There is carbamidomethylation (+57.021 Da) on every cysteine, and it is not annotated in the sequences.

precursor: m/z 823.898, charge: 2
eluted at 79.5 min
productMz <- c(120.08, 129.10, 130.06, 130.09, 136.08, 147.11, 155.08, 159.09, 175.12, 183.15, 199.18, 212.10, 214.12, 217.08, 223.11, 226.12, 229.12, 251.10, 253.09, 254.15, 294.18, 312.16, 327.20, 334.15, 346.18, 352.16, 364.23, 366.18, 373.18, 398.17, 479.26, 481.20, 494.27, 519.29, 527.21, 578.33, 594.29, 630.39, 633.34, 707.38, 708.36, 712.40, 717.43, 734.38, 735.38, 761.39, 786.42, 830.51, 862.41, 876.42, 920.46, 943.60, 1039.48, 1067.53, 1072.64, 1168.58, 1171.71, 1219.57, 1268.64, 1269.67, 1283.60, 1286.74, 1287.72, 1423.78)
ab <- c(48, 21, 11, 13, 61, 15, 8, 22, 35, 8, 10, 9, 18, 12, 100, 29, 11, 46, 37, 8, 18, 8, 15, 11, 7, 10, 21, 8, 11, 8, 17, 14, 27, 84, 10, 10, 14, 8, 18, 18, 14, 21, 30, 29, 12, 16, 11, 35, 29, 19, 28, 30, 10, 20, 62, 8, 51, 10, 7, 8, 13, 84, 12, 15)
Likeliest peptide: SYLDTFWTNPQFK
Reliability: 0.99
Mods: none; Formula: C79H107N17O22; Monoisotopic mass: 1645.7777 Da; Backbone bonds with an ion: 10 of 12; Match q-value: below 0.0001; Protein's organism: Ovis aries; Neutral mass: 1645.781 Da
Fragment assignments:
m/z 147.11: y1
m/z 294.18: y2
m/z 519.29: y4
m/z 633.34: y5
m/z 734.38: y6
m/z 920.46: y7
m/z 1067.53: y8
m/z 1168.58: y9
m/z 1283.60: y10
m/z 251.10: b2
m/z 129.10: y1-H2O
m/z 130.09: y1-NH3
m/z 346.18: b3-H2O
m/z 223.11: a2
m/z 373.18: int. PQF
m/z 120.08: immonium F
m/z 136.08: immonium Y
m/z 159.09: immonium W

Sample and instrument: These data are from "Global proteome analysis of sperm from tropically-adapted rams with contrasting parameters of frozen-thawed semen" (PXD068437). The sample is from Ovis aries. Sample conditions: strain: hair sheep. Proteins were proteolysed with trypsin. Instrument | Q Exactive Plus.